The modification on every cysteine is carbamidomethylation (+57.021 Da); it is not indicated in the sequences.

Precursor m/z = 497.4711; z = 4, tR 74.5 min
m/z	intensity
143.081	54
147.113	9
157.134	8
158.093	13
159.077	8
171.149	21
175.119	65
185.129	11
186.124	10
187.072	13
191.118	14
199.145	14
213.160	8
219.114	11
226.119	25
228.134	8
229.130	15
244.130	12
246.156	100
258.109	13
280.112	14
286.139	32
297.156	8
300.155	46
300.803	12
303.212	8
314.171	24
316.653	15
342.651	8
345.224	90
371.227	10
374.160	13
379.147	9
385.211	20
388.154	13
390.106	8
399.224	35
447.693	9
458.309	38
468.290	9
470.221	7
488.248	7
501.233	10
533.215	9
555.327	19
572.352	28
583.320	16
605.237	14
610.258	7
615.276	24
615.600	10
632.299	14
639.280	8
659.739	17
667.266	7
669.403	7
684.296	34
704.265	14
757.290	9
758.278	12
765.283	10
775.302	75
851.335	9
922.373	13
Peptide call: AADKDNCFATEGPNLVAR with a calcium ion in place of two protons (+37.947 Da); the site is not settled
How sure: fairly high
Competing matches: nothing close
Source protein: Albumin (Alb, P02770) | Position in protein: 585-602 | Species: Rattus norvegicus
Ion assignments:
* 175.119 = y1
* 246.156 = y2
* 345.224 = y3
* 458.309 = y4
* 572.352 = y5
* 669.403 = y6
* 615.600 = y16^3+
* 639.280 = y17^3+
* 143.081 = b2
* 258.109 = b3
* 501.233 = b5
* 615.276 = b6
* 775.302 = b7
* 388.154 = b7^2+
* 922.373 = b8
* 659.739 = b12^2+
* 765.283 = b14^2+
* 158.093 = y1-NH3
* 229.130 = y2-NH3
* 555.327 = y5-NH3
* 757.290 = b7-H2O
* 758.278 = b7-NH3
* 379.147 = b7-H2O^2+
* 159.077 = internal-AD-CO
* 187.072 = internal-AD
* 191.118 = internal-FA-CO
* 213.160 = internal-LV
* 219.114 = internal-FA
* 228.134 = internal-NL
* 244.130 = internal-DK
* 390.106 = internal-DNC

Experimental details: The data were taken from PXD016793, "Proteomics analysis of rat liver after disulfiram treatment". The sample comes from Rattus norvegicus. Enzymatic digestion was performed using trypsin. Setup: Q Exactive, HCD.